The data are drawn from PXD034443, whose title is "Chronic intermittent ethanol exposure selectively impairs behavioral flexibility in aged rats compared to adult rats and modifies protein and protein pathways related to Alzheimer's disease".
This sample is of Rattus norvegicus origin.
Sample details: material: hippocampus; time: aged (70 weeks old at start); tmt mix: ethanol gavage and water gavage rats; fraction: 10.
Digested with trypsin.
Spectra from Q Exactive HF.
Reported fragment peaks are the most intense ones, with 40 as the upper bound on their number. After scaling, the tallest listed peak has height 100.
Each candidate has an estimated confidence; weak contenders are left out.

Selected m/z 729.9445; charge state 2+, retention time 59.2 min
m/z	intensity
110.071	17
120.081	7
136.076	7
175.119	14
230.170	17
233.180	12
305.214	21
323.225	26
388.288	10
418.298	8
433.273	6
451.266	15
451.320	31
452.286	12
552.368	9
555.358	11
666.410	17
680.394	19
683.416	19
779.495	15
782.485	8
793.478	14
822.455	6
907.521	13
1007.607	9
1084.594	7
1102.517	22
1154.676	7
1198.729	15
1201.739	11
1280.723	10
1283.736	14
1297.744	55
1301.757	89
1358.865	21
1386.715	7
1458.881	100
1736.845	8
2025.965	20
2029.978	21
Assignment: [TMTpro]-FIIDNTK[TMTpro] - 0.60 / [TMTpro]-FIDINTK[TMTpro] - 0.25
Two adjacent residues could be the other way round.
Precursor neutral mass: 1457.874 Da
Marked peaks for the leading candidate:
120.081,Imm-F
305.214,whole tag
451.320,y1
452.286,b1
552.368,y2
666.410,y3
793.478,b4
907.521,b5
1007.607,y6
1458.881,prec